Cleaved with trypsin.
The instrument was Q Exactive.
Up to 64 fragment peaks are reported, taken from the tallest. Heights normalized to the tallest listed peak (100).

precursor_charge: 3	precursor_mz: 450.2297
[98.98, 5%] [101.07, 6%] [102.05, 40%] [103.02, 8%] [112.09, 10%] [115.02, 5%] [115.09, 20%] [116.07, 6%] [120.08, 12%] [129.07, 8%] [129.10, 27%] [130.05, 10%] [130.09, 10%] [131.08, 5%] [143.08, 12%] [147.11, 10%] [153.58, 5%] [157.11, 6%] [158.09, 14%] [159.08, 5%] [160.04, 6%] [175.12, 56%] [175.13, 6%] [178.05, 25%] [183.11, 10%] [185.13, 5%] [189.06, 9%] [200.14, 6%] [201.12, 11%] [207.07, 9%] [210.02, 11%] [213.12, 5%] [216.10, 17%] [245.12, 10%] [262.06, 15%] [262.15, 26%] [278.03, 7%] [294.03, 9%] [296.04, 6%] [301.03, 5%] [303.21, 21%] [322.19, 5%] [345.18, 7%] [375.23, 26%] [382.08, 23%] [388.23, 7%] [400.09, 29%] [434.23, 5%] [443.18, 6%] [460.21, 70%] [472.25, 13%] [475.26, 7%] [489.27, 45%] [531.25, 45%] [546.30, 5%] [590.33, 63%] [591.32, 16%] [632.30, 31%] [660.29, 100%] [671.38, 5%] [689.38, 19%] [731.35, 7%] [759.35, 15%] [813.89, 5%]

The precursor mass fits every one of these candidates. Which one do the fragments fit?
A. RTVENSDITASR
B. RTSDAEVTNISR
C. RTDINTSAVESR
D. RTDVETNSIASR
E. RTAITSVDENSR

RTSDAEVTNISR, option B. b and y ions with a match: 2 for A, 11 for B, 2 for C, 3 for D and 2 for E.

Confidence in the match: 99%
Identified fragments:
- imm. E, 102.05
- imm. R-NH3, 112.09
- y1-H2O, 157.11
- y1-NH3, 158.09
- y1, 175.12
- int VT-H2O, 183.11
- int VT, 201.12
- int TN, 216.10
- y2-NH3, 245.12
- y2, 262.15
- b3, 345.18
- y3, 375.23
- b4-NH3, 443.18
- b4, 460.21
- y4-NH3, 472.25
- y4, 489.27
- b5, 531.25
- y5, 590.33
- a6, 632.30
- b6, 660.29
- y6-H2O, 671.38
- y6, 689.38
- b7, 759.35